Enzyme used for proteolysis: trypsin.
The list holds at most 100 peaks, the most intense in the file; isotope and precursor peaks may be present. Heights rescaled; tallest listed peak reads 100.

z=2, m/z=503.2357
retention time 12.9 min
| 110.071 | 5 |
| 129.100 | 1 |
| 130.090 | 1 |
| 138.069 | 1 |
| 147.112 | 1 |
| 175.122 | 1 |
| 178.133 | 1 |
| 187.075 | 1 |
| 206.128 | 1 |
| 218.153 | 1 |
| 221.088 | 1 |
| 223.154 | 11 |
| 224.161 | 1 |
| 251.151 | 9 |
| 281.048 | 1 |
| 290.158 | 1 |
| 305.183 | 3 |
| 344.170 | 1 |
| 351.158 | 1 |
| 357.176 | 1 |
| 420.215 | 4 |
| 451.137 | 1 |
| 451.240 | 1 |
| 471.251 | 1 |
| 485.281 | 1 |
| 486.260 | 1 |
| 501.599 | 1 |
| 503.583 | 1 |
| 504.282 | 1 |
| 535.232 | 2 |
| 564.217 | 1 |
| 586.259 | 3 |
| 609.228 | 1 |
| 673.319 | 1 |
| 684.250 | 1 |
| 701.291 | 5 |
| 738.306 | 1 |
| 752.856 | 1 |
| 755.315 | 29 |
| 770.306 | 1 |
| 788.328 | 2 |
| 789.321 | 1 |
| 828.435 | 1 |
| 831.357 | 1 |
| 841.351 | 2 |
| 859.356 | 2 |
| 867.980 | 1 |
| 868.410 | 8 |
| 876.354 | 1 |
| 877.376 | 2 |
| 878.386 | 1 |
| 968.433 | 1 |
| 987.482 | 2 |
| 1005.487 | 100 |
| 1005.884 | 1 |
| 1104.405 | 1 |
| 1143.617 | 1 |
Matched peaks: 147.112 [y1 +K], 218.153 [y2 +A], 305.183 [y3 +S], 420.215 [y4 +D], 535.232 [y5 +D], 755.315 [y7 +GY], 868.410 [y8 +I], 251.151 [b2 +HI], 586.259 [b5 +GYD], 701.291 [b6 +D], 788.328 [b7 +S], 859.356 [b8 +A], 738.306 [y7-NH3], 290.158 [b3-H2O], 770.306 [b7-H2O], 841.351 [b8-H2O], 223.154 [a2], 110.071 [immonium H]
Likeliest peptide: HIGYDDSAK [0.99]
Mods: none
Chemical formula: C43H64N12O16
Theoretical neutral mass: 1004.4563 Da
Cleavages seen: 7 of 8
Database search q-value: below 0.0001
Measured neutral mass: 1004.457 Da